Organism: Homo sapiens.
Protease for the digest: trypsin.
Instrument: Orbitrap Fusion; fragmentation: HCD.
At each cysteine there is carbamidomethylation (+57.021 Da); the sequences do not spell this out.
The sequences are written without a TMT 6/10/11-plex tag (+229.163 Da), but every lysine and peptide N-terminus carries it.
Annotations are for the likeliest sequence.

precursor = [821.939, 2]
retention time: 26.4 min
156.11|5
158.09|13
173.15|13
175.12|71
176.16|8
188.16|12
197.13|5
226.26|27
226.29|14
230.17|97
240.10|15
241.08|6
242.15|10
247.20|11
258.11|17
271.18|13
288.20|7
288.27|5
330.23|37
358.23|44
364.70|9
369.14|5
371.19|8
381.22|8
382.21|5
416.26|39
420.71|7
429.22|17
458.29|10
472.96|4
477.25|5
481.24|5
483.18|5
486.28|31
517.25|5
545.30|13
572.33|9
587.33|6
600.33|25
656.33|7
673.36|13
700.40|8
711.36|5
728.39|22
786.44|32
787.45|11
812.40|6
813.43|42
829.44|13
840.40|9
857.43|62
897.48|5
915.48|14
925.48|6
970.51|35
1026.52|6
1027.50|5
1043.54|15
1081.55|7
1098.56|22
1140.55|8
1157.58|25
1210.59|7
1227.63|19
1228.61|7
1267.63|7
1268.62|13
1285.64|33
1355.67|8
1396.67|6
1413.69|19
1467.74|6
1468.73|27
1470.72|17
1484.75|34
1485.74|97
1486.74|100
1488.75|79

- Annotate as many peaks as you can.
  230.17: cleaved tag
175.12: y1+
857.43: b5+
358.23: b1+
813.43: parent-NH3++
416.26: y3+
330.23: a1+
970.51: b6+
1285.64: y10+
786.44: y6+
486.28: b2+
1157.58: y9+
600.33: b3+
728.39: b4+
1098.56: b7+
258.11: int(QE)
240.10: int(QE-H2O)
1043.54: y8+
915.48: y7+
158.09: y1-NH3+
673.36: y5+
1268.62: y10-NH3+
829.44: a5+
271.18: y2-NH3+
545.30: y4+
242.15: int(LQ)
458.29: a2+
840.40: b5-NH3+
572.33: a3+
1140.55: y9-NH3+
1355.67: b9+
371.19: int(QEL)
656.33: y5-NH3+
288.20: y2+
1267.63: y10-H2O+
1081.55: b7-NH3+
1210.59: b8-NH3+
1026.52: y8-NH3+
897.48: y7-H2O+
711.36: b4-NH3+

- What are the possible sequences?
  1. QQNQELQEQLR, 99%

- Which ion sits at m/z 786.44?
  Ion y6+ is the peak at m/z 786.44: the last 6 residues (LQEQLR), charge 1+.

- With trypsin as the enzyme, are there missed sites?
  Count: 0.

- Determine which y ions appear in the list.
  y1, y2, y3, y4, y5, y6, y7, y8, y9 and y10.